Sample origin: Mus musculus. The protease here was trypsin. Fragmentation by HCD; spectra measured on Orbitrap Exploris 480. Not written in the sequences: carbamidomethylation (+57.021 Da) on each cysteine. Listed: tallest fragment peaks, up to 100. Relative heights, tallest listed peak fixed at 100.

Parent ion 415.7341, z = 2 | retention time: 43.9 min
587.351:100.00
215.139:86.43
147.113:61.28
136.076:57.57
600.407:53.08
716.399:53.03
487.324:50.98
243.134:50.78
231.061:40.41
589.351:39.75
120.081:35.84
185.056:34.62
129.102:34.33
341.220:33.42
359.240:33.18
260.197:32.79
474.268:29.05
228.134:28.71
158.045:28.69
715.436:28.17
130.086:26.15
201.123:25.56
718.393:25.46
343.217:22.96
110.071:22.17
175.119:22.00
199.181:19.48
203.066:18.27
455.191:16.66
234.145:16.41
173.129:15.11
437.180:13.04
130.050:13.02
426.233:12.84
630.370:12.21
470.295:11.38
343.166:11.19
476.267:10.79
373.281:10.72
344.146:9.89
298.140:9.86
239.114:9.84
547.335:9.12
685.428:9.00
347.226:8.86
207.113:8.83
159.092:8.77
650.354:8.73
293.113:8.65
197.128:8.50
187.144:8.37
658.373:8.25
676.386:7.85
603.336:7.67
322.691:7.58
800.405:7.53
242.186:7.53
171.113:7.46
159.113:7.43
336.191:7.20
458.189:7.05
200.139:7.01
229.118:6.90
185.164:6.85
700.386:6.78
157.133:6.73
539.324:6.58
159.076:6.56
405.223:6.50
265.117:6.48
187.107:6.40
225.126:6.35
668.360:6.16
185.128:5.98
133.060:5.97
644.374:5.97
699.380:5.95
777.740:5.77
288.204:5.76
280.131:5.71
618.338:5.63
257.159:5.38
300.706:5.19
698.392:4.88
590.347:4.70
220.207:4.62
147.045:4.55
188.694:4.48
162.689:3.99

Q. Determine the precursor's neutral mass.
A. By the relation M = (m/z − 1.00728) × 2, M is 829.454 Da.

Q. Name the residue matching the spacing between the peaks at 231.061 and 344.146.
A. Difference 113.085, in line with leucine or isoleucine (L/I) (residue mass 113.084).

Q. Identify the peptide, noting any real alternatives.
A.
* N(+0.98)DINLLK (0.99)

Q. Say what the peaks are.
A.
y1-H2O	129.102
y1-NH3	130.086
y1	147.113
a2	203.066
b2	231.061
y2-H2O	242.186
y2	260.197
y5(2+)	300.706
internal INL	341.220
b3	344.146
y3	373.281
b4	458.189
y4-NH3	470.295
y4	487.324
y5	600.407
y6	715.436

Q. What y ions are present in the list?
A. y1, y2, y3, y4, y5 and y6.

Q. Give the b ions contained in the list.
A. b2, b3 and b4.